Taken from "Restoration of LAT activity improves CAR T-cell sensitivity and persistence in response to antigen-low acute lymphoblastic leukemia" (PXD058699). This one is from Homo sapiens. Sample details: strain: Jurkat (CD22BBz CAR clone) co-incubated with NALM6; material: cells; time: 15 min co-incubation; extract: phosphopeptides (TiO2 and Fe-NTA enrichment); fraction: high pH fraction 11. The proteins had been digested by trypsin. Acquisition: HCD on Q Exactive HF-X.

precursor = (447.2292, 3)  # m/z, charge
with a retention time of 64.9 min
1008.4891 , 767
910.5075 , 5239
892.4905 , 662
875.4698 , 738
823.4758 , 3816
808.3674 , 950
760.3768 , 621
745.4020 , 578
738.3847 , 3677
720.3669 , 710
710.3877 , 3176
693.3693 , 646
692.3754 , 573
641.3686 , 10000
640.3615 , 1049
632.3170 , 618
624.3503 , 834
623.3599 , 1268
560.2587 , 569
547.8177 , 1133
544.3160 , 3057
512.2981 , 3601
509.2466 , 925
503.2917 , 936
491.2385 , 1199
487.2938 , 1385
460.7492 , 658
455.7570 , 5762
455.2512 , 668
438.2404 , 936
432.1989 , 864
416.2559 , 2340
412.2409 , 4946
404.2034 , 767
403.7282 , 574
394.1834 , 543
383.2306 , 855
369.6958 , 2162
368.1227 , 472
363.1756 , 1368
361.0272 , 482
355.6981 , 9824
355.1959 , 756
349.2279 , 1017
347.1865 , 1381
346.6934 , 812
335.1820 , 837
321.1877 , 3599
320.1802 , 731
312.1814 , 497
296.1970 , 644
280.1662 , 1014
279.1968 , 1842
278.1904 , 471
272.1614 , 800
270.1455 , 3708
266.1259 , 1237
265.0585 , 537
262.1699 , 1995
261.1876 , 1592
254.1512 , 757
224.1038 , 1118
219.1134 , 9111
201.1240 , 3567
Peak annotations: 201.1240 [internal LS], 219.1134 [b2], 254.1512 [internal ALS-H2O], 261.1876 [y2-H2O], 262.1699 [y2-NH3], 265.0585 [internal S(ph)P], 266.1259 [internal HQ], 272.1614 [internal ALS], 279.1968 [y2], 321.1877 [y6^2+], 355.6981 [y7-H3PO4^2+], 363.1756 [internal PGAH], 368.1227 [internal SLS(ph)], 394.1834 [internal GAHQ], 412.2409 [y8-H3PO4^2+], 416.2559 [y3], 455.7570 [y9-H3PO4^2+], 487.2938 [y4], 491.2385 [internal PGAHQ], 512.2981 [y10-H3PO4^2+], 544.3160 [y5], 547.8177 [y11-H3PO4^2+], 641.3686 [y6], 710.3877 [y7-H3PO4], 808.3674 [y7], 823.4758 [y8-H3PO4], 910.5075 [y9-H3PO4], 1008.4891 [y9]
Rank 1: FALSLS(ph)PGAHQK(+4) (confidence 0.99)
Theoretical neutral mass: 1338.6635 Da
Precursor mass error: +1.7 ppm
Protein: Myeloid differentiation primary response protein MyD88 (MYD88, Q99836)
Location: 239-250
Neutral mass: 1338.666 Da
Order taken from the database: F1-A2, S4-L5, Q11-K12